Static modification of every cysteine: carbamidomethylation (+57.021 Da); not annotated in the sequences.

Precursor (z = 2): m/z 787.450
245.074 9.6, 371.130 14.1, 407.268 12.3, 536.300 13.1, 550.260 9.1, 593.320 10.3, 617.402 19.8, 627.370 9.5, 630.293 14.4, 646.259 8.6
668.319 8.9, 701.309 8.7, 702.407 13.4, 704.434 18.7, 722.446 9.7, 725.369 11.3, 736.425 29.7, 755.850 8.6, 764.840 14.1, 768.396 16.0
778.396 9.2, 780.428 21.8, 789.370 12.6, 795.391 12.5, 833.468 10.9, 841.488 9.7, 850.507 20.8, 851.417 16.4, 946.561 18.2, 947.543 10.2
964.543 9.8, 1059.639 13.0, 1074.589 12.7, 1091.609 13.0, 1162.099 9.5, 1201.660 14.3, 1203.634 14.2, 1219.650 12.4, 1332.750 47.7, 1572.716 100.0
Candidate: IQLQQNLSLEFLK
Assignment confidence: 99%
Mods: none
Monoisotopic mass: 1572.8875 Da
Share of listed intensity explained: 24%
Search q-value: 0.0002
Source protein: E3 ubiquitin-protein ligase TRIM69 (Trim69, Q80X56)
Position in protein: 198-210
Taxon: Mus musculus
Order not fixed by the main ion series: I1-Q2, Q5-L7, S8-L9, F11-K13
Ions assigned: 407.268 = y(3), 536.300 = y(4), 736.425 = y(6), 1074.589 = y(9)-NH3, 1091.609 = y(9), 1201.660 = y(10)-H2O, 1219.650 = y(10), 1332.750 = y(11)

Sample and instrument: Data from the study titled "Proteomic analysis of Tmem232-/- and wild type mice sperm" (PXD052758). Sample: Mus musculus. The sample: material: sperm from caudal epididymis; time: 8 weeks old; multiplexed genotypes: Tmem232 knockout and wild type. Protease used: trypsin. Acquisition was done on timsTOF Pro. The peak lists were processed by MaxQuant, which moves fragments of known charge to their 1+ m/z.